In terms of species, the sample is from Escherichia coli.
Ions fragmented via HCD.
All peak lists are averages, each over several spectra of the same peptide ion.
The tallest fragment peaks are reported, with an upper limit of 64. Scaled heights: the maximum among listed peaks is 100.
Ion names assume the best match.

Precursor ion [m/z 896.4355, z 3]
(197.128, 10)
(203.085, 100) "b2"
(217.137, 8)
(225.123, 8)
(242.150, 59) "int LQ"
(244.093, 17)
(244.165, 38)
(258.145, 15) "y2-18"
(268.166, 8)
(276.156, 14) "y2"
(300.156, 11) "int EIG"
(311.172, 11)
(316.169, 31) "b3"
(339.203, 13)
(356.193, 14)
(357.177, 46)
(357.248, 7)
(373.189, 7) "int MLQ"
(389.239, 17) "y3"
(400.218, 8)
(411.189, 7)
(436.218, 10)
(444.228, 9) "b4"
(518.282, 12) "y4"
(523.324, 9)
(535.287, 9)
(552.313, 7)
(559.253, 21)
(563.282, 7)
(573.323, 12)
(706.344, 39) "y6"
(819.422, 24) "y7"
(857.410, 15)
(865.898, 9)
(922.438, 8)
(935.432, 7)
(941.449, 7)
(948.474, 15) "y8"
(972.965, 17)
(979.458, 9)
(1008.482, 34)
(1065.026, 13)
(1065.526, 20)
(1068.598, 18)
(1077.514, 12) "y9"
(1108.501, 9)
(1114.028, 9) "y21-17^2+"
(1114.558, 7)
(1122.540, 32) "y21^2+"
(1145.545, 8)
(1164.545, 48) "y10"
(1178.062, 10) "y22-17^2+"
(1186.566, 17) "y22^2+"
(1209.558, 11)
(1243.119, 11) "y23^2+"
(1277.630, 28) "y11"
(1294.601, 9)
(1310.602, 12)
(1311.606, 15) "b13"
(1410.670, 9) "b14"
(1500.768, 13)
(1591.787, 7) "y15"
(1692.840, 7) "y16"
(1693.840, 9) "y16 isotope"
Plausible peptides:
1. AMLQDIATLTGGTVISEEIGMELEK + a potassium ion in place of a proton (+37.956 Da) (site open) [99%]
Protein: Chaperonin GroEL (groEL, P0A6F5)
Position in protein: 287-311